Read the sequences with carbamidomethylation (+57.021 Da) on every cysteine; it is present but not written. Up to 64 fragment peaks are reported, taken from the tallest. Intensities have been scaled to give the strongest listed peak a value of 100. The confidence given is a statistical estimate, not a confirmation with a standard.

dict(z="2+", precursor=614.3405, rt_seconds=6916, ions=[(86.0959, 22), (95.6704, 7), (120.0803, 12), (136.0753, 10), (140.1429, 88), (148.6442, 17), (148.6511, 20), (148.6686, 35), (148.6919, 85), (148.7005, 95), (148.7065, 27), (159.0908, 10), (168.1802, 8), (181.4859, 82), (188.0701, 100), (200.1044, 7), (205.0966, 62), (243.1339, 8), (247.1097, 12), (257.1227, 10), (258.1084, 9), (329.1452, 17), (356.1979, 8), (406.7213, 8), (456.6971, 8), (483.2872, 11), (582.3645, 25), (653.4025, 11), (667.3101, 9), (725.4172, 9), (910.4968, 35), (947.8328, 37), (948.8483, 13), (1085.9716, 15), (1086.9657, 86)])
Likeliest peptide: LIQQVAQEIW
Confidence: secure, 99%
Other contenders: none
Mods: none | Molecular formula: C57H90N14O16 | Calculated mass: 1226.6659 Da | Share of listed intensity explained: 17% | Bond coverage: 5 of 9 | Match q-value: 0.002 | Peptide ends: one end was not made by the enzyme | Order not shown by the fragments: L1-Q4, Q7-E8
What each peak is:
y1 205.0966
b4 483.2872
b5 582.3645
b6 653.4025
b8 910.4968
imm L/I 86.0959
imm W 159.0908

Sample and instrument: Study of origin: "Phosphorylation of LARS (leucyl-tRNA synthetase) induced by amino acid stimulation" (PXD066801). Sample: Homo sapiens. Sample conditions: strain: HEK293T; material: cells; genotype: overexpression of FLAG-tagged LARS; extract: anti-FLAG affinity purification, in-gel digest of LARS band. Digestion protease: trypsin. The experiment used Orbitrap Eclipse as its mass spectrometer.